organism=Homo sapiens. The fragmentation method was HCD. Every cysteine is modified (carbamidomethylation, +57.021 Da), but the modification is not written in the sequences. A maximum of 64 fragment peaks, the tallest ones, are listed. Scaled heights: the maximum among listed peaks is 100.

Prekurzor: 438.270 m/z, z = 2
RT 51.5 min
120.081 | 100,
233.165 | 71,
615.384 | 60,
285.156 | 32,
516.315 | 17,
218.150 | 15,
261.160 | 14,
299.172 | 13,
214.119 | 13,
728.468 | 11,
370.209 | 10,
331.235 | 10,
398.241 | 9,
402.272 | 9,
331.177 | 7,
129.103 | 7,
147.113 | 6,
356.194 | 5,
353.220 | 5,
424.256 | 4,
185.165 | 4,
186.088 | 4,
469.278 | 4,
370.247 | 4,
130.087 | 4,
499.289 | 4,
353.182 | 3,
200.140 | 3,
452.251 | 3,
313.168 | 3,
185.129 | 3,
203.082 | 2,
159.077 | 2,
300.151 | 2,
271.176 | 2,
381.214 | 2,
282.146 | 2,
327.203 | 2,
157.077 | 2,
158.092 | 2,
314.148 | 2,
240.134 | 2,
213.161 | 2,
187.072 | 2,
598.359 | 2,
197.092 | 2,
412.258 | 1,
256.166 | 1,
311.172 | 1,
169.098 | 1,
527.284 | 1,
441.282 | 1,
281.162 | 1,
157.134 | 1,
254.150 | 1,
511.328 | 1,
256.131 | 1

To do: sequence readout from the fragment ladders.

Precursor m/z = 438.270, charge = 2+, neutral mass = 874.525 Da.

y series read C-terminus first; origin at water plus a proton (19.018):
y1 147.113: +128.095 = K
y2 218.150: +71.037 = A
y3 331.235: +113.085 = L/I
y4 402.272: +71.037 = A
y5 516.315: +114.043 = N
y6 615.384: +99.069 = V
y7 728.468: +113.084 = L/I
Beyond the last y ion, up to the whole peptide (MH+): 147.06 = F

Match = FLVNALAK, mass (calc.) = 874.528 Da. The masses do not tell L from I, so that choice is not read from the ladders.

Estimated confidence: 0.99
Annotated peaks:
m/z 120.081: imm F
m/z 129.103: y1-H2O+
m/z 130.087: y1-NH3+
m/z 147.113: y1+
m/z 157.134: int(AL-CO)
m/z 158.092: int(NA-CO)
m/z 185.129: int(AL)
m/z 185.165: int(LV-CO)
m/z 186.088: int(NA)
m/z 200.140: y2-H2O+
m/z 213.161: int(LV)
m/z 214.119: int(VN)
m/z 218.150: y2+
m/z 233.165: a2+
m/z 256.166: int(ALA)
m/z 261.160: b2+
m/z 285.156: int(VNA)
m/z 299.172: int(NAL)
m/z 327.203: int(LVN)
m/z 331.235: y3+
m/z 370.209: int(NALA)
m/z 398.241: int(LVNA)
m/z 402.272: y4+
m/z 499.289: y5-NH3+
m/z 516.315: y5+
m/z 598.359: y6-NH3+
m/z 615.384: y6+
m/z 728.468: y7+